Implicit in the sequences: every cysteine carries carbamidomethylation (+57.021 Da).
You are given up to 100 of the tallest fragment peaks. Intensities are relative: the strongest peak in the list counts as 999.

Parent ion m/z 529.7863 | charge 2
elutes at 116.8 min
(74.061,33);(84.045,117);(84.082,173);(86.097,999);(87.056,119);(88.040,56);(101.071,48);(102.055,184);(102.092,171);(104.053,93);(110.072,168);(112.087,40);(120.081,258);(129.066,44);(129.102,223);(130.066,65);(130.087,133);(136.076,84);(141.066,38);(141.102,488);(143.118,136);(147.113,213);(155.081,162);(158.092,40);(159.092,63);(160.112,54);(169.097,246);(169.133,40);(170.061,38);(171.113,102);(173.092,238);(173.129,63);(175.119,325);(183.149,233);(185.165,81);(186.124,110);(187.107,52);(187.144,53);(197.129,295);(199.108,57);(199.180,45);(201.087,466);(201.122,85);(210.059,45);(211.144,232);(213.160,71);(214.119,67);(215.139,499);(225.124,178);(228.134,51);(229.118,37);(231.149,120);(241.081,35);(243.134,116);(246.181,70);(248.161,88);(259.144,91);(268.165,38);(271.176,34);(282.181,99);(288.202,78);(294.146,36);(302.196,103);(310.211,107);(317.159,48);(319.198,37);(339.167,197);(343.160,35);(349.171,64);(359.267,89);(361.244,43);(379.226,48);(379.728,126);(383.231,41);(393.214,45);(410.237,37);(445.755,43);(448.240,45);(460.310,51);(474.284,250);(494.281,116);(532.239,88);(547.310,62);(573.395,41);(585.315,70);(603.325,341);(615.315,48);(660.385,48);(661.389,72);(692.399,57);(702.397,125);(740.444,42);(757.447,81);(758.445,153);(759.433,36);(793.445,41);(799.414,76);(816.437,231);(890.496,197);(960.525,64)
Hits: {"ELNVEWLR": "99%"}
Mods: none
Chemical formula: C48H75N13O14
Theoretical neutral mass: 1057.5556 Da
Explained intensity: 34%
Bond coverage: 6 of 7
Source protein: Mitochondrial potassium channel ATP-binding subunit (haf-6, Q9BL17)
Species: Caenorhabditis elegans
Order not fixed by the main ion series: E1-L2
Peaks accounted for: imm E-H2O (84.045), imm L/I (86.097), imm N (87.056), a1 (102.055), imm R-NH3 (112.087), y1-NH3 (158.092), imm W (159.092), y1 (175.119), a2 (215.139), b2-H2O (225.124), b2 (243.134), y2-NH3 (271.176), y2 (288.202), b3-H2O (339.167), internal-NVE (343.160), y3 (474.284), y4-H2O (585.315), y4 (603.325), y5 (702.397), y6-NH3 (799.414), y6 (816.437)

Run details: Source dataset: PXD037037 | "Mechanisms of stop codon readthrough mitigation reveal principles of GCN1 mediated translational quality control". Species listed for the study: Caenorhabditis elegans and Homo sapiens. The sample was digested using trypsin. Acquired on Q Exactive HF with HCD.